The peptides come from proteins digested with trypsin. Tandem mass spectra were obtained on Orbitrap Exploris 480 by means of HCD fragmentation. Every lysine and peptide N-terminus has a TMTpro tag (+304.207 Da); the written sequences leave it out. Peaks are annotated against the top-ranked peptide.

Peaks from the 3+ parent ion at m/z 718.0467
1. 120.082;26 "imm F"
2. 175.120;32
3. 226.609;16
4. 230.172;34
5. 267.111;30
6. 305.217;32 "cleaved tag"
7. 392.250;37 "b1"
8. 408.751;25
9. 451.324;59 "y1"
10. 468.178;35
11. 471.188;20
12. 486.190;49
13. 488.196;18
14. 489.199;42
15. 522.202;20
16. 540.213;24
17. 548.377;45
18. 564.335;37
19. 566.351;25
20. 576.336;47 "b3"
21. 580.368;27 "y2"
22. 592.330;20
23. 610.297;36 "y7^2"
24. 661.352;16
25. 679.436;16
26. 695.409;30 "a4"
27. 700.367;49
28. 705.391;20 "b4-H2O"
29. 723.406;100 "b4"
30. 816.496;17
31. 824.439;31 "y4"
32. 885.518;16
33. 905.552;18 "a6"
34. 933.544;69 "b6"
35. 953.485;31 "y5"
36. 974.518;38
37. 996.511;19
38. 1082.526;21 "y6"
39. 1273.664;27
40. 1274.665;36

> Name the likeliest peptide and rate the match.
SPSFPIHEEDEEK, near certain, 99%

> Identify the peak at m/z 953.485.
The m/z 953.485 peak is y5, meaning the last 5 residues (EDEEK), charge 1+.

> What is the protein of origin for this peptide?
E3 ubiquitin-protein ligase MGRN1 (Mgrn1, Q9D074), residues 435 to 447.

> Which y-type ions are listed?
y1, y2, y4, y5, y6 and y7.